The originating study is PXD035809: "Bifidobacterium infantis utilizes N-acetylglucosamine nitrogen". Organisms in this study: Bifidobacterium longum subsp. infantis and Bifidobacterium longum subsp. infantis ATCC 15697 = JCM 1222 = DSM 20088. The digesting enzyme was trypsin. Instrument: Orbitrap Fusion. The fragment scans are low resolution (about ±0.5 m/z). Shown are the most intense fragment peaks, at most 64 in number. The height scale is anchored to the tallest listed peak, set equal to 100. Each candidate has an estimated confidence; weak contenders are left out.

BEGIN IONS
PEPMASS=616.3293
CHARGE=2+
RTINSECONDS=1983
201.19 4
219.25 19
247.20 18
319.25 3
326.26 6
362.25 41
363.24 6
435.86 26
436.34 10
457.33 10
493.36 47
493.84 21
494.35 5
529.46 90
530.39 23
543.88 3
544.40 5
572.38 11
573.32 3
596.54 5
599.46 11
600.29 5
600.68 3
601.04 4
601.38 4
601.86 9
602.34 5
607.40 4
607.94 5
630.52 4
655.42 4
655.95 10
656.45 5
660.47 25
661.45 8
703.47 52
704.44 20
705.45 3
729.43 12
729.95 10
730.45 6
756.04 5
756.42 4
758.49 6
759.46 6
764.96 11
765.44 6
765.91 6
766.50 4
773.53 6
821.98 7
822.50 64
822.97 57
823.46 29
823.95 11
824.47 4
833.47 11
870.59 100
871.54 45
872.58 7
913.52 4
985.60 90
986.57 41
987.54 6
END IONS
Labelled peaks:
* 219.25 = a2
* 247.20 = b2
* 319.25 = y3
* 362.25 = b3
* 363.24 = b3 iso1
* 435.86 = y8++
* 493.36 = y9++
* 529.46 = y5
* 530.39 = y5 iso1
* 544.40 = a5
* 572.38 = b5
* 573.32 = b5 iso1
* 607.40 = p-H2O++
* 660.47 = y6
* 661.45 = y6 iso1
* 703.47 = b6
* 704.44 = b6 iso1
* 756.42 = y7-NH3
* 773.53 = y7
* 870.59 = y8
* 871.54 = y8 iso1
* 913.52 = b8
* 985.60 = y9
* 986.57 = y9 iso1
Rank 1: FVDPLMPIGSR
Posterior probability: 99%
Formula: C56H90N14O15S
Bonds covered: 6 of 10
Organism: Bifidobacterium longum
Measured neutral mass: 1230.644 Da
Order not fixed by the main ion series: F1-V2, P7-I8, G9-R11